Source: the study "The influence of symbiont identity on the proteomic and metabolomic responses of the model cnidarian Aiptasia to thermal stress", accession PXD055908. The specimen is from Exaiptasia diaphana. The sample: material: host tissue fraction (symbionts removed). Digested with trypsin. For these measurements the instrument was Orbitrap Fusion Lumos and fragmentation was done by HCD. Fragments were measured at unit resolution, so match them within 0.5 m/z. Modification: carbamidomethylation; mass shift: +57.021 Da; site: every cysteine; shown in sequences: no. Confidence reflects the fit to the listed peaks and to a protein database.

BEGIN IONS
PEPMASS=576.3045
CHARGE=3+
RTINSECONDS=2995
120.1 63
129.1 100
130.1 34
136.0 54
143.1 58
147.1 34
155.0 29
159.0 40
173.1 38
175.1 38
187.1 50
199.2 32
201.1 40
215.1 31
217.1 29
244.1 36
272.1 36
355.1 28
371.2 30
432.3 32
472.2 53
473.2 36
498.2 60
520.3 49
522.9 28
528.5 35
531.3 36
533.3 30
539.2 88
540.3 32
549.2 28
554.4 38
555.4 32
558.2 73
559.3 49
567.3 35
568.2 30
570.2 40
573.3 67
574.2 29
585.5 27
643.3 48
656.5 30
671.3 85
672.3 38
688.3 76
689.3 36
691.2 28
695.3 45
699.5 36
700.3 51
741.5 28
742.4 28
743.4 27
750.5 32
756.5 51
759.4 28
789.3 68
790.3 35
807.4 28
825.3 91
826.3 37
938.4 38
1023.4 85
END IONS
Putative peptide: KGEQDIPGLTDTTVPR
P(correct): 0.99
PTMs: none
Elemental formula: C73H123N21O27
Monoisotopic mass: 1725.8897 Da
Mass error: +1.1 ppm
Matched intensity: 34%
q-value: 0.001
Protein match: 40S ribosomal protein S6 (A0A913XHB6)
Position in protein: 116-131
Species: Exaiptasia diaphana
Order not shown by the fragments: K1-D5, P7-G8
Peak labels:
175.1,y1
272.1,y2
371.2,y3
472.2,y4
520.3,b10++
558.2,b5
570.2,parent-H2O+++
573.3,y5
574.2,y5 isotope
585.5,y11++
671.3,b6
672.3,b6 isotope
688.3,y6
689.3,y6 isotope
789.3,y7
790.3,y7 isotope
825.3,b8
826.3,b8 isotope
938.4,b9